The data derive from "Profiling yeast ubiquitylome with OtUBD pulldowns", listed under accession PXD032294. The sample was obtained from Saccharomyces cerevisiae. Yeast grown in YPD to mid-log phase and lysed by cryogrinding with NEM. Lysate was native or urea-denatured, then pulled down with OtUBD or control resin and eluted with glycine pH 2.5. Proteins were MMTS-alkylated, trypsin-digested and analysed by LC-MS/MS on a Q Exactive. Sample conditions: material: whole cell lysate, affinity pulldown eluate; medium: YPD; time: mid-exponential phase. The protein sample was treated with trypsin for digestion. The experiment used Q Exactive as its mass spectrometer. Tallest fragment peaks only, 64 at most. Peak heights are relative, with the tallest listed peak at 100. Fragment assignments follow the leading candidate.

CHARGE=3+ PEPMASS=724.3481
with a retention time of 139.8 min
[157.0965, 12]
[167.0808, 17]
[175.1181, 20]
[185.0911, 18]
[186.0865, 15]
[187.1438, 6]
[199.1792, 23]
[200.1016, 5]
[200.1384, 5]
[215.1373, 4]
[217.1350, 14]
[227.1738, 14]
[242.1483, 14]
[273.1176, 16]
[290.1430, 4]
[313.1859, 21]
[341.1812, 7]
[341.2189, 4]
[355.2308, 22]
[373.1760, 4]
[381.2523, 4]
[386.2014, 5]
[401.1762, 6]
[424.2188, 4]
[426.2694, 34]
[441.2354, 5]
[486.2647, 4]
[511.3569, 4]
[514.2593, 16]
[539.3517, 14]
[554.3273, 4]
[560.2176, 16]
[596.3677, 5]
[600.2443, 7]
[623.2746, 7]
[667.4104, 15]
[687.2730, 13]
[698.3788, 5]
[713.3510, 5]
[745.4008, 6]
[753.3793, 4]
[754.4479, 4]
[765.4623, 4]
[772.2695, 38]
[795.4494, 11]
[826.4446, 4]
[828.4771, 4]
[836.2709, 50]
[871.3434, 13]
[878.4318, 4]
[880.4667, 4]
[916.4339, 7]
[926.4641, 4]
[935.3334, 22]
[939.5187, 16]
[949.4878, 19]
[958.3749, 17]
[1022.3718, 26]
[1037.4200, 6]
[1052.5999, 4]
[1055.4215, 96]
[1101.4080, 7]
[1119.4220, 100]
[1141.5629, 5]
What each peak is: 175.1181 [y1], 290.1430 [y2], 600.2443 [y4], 687.2730 [y5], 836.2709 [y6], 935.3334 [y7], 1022.3718 [y8], 1119.4220 [y9], 560.2176 [y9++], 227.1738 [b2], 355.2308 [b3], 426.2694 [b4], 539.3517 [b5], 596.3677 [b6], 667.4104 [b7], 754.4479 [b8], 939.5187 [b10], 1052.5999 [b11], 273.1176 [y2-NH3], 623.2746 [y5-CH4SO], 772.2695 [y6-CH4SO], 871.3434 [y7-CH4SO], 958.3749 [y8-CH4SO], 1055.4215 [y9-CH4SO], 1101.4080 [y9-H2O], 199.1792 [a2], 511.3569 [a5], 157.0965 [PS-CO internal], 167.0808 [PS-H2O internal], 185.0911 [PS internal], 186.0865 [GQ internal], 200.1016 [QA internal], 242.1483 [IQ internal], 313.1859 [IQA internal], 386.2014 [SGQL internal]
Interpretation: LIQALGASGQLPSVC[Methylthio]SYM[Oxidation]DR
Confidence: 0.60
Runners-up: IIQALGASGQLPSVC[Methylthio]SYM[Oxidation]DR (confidence 0.35)
These differ only by I and L, which have the same mass.
Observed mass: 2170.022 Da